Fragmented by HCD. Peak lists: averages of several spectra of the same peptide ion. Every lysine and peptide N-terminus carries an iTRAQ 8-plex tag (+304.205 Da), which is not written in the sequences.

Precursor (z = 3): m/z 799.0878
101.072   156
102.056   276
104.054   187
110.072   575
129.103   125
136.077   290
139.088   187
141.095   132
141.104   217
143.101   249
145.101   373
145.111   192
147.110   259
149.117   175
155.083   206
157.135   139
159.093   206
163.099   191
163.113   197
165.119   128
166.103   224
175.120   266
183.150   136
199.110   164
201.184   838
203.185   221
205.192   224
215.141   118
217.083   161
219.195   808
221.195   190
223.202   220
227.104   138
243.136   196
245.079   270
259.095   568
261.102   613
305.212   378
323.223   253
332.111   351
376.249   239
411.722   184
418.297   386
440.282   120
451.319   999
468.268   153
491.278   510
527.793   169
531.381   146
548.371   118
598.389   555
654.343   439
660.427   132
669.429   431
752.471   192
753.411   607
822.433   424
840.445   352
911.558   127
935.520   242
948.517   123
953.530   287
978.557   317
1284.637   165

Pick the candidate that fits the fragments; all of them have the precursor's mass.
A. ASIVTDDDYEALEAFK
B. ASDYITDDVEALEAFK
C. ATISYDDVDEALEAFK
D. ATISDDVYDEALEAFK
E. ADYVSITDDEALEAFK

E, sequence ADYVSITDDEALEAFK. Ion types: b and y; matched: 6 for A, 6 for B, 7 for C, 6 for D and 11 for E.

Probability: 99%
Fragment annotation:
imm. E 102.056
imm. Y 136.077
whole tag 305.212
int(TDD) 332.111
b1 376.249
y1 451.319
b2 491.278
y2 598.389
b3 654.343
y3 669.429
b4 753.411
b5-H2O 822.433
b5 840.445
y5 911.558
b6-H2O 935.520
b6 953.530
b9 1284.637